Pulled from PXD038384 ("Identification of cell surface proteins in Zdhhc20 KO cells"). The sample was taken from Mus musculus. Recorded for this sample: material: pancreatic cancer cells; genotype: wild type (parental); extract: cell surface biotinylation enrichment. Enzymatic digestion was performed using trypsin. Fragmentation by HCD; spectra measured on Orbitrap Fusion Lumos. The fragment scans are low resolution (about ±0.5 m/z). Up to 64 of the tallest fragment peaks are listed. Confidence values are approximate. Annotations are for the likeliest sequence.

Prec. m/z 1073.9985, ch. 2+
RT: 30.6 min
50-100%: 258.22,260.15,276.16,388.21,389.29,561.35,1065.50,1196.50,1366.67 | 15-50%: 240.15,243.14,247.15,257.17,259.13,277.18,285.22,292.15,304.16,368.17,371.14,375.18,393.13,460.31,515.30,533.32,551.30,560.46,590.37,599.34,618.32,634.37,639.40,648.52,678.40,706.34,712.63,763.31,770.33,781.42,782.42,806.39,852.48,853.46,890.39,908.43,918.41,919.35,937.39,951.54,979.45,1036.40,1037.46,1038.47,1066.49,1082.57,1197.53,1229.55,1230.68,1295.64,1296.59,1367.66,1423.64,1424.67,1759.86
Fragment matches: 276.16 y2, 389.29 y3, 460.31 y4, 561.35 y5, 781.42 y7, 852.48 y8, 951.54 y9, 1082.57 y10, 1229.55 y11, 1366.67 y12, 1759.86 y15, 260.15 b2, 388.21 b3, 551.30 b4, 918.41 b7, 1196.50 b9, 1295.64 b10, 648.52 b10(2+), 1423.64 b12, 712.63 b12(2+), 258.22 y2-H2O, 706.34 y6-H2O, 243.14 b2-NH3, 371.14 b3-NH3, 533.32 b4-H2O, 634.37 b5-H2O, 763.31 b6-H2O, 890.39 a7, 1037.46 a8, 782.42 y7 iso1, 853.46 y8 iso1, 919.35 b7 iso1, 1197.53 b9 iso1, 1230.68 y11 iso1, 1296.59 b10 iso1, 1367.66 y12 iso1, 1424.67 b12 iso1
ID: MQQYTEHFMVAGYTAIEK [firm, 99%]
PTMs: none | Chemical formula: C96H143N23O29S2 | Calculated monoisotopic mass: 2145.9863 Da | Precursor mass error: -1.8 ppm | Share of listed intensity explained: 69% | Bond coverage: 14 of 17 | Protein's organism: Mus musculus | Precursor neutral mass: 2145.982 Da